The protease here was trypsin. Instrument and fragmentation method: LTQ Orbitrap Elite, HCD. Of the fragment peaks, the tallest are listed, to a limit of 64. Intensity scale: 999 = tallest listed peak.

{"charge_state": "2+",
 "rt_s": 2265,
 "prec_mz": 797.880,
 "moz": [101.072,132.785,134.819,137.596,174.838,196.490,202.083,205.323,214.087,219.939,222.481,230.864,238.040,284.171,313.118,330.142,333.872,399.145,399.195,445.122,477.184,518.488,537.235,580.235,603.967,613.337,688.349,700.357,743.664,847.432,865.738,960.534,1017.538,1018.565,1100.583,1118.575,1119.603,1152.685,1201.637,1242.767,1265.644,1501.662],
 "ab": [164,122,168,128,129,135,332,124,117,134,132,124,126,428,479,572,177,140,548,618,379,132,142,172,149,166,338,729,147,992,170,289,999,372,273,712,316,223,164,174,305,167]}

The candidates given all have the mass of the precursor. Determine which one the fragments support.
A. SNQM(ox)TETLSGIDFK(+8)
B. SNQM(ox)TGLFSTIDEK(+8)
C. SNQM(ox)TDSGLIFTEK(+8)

SNQM(ox)TGLFSTIDEK(+8), choice B.

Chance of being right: 99%
Fragment assignments: y9+ = 1017.538; y7+ = 847.432; y6+ = 700.357; y10+ = 1118.575; b3+ = 330.142; y3+ = 399.195; b3-NH3+ = 313.118; y2+ = 284.171; b4+ = 477.184; y12-H2O++ = 688.349; b2+ = 202.083; y11+ = 1265.644; y8+ = 960.534; y10-H2O+ = 1100.583; y5+ = 613.337; y11-CH4SO+ = 1201.637; imm. Q = 101.072